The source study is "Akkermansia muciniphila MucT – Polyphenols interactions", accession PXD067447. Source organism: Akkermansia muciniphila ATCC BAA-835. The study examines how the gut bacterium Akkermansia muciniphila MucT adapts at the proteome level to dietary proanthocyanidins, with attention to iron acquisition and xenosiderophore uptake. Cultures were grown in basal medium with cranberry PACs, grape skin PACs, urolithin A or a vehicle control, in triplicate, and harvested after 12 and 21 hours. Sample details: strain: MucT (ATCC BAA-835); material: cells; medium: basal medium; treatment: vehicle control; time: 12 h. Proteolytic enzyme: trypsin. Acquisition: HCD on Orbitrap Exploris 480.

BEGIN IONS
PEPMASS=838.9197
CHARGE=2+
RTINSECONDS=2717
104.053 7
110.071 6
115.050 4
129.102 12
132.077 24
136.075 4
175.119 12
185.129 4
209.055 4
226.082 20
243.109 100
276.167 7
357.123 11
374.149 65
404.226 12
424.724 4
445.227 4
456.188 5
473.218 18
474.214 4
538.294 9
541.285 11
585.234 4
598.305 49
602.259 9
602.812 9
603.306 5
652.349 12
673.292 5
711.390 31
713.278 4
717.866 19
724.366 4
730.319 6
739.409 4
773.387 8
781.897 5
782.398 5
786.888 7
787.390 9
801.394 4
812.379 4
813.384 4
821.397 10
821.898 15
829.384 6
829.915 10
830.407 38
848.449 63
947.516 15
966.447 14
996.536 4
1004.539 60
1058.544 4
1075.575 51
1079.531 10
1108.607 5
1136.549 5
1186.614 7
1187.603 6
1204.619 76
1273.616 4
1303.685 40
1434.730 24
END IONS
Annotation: y1 (175.119), y2 (276.167), y3 (404.226), y4 (541.285), y5 (598.305), y6 (711.390), y7 (848.449), y7++ (424.724), y8 (947.516), y9 (1004.539), y10 (1075.575), y10++ (538.294), y11 (1204.619), y11++ (602.812), y12 (1303.685), y12++ (652.349), y13 (1434.730), y13++ (717.866), y14++ (781.897), b2 (243.109), b3 (374.149), b4 (473.218), b5 (602.259), b6 (673.292), b7 (730.319), b8 (829.384), b9 (966.447), b10 (1079.531), b11 (1136.549), b12 (1273.616), y10-NH3 (1058.544), y11-H2O (1186.614), y11-NH3 (1187.603), y14-NH3++ (773.387), b2-NH3 (226.082), b3-NH3 (357.123), b4-NH3 (456.188), b5-NH3 (585.234), a8 (801.394), precursor-H2O++ (829.915), precursor-NH3++ (830.407), internal HLGH (445.227), imm M (104.053), imm H (110.071), y14++ isotope (782.398)
Likeliest peptide: NQMVEAGVHLGHQTR (confidence 0.99)
Modifications: none
Chemical formula: C69H113N25O22S
Calculated mass: 1675.8213 Da
Share of listed intensity explained: 87%
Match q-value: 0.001
Observed mass: 1675.825 Da